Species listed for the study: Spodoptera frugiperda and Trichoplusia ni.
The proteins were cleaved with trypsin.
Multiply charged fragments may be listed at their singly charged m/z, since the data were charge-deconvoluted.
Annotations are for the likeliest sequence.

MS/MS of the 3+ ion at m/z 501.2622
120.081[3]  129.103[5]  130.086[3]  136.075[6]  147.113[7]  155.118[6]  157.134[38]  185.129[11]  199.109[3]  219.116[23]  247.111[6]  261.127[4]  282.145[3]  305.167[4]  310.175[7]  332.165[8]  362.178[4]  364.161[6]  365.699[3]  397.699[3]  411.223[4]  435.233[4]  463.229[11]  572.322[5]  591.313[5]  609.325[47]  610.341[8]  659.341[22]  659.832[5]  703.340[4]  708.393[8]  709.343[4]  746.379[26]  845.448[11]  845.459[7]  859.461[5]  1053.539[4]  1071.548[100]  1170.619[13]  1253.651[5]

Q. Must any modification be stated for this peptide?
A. Yes. Modification entry: oxidation on M3.

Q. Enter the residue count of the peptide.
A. The peptide is 13 residues long.

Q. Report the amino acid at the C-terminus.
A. Lysine, i.e. K.

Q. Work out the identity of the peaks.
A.
m/z 147.113: y1
m/z 310.175: y2
m/z 411.223: y3
m/z 609.325: y5
m/z 305.167: y5²⁺
m/z 708.393: y6
m/z 845.448: y7
m/z 1071.548: y9
m/z 1170.619: y10
m/z 185.129: b2
m/z 332.165: b3
m/z 397.699: b7²⁺
m/z 129.103: y1-H2O
m/z 130.086: y1-NH3
m/z 591.313: y5-H2O
m/z 1053.539: y9-H2O
m/z 1253.651: y11-CH4SO
m/z 157.134: a2
m/z 199.109: int PT
m/z 219.116: int M(ox)V-CO
m/z 247.111: int M(ox)V
m/z 261.127: int LM(ox)
m/z 364.161: int PEH
m/z 435.233: int HVPT
m/z 463.229: int VPEH
m/z 136.075: immonium Y

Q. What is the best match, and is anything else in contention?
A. ALM(ox)VPEHVPTTYK
Match confidence: 0.99

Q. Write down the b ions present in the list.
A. b2, b3 and b7.

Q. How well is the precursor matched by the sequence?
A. With a calculated m/z of 501.2622, the error comes to +0.1 ppm.

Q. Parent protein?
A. Mitochondrial proton/calcium exchanger protein (LOC118276261, A0A2H1VBJ8, Spodoptera frugiperda), residues 382 to 394 (shared; other genes: 1).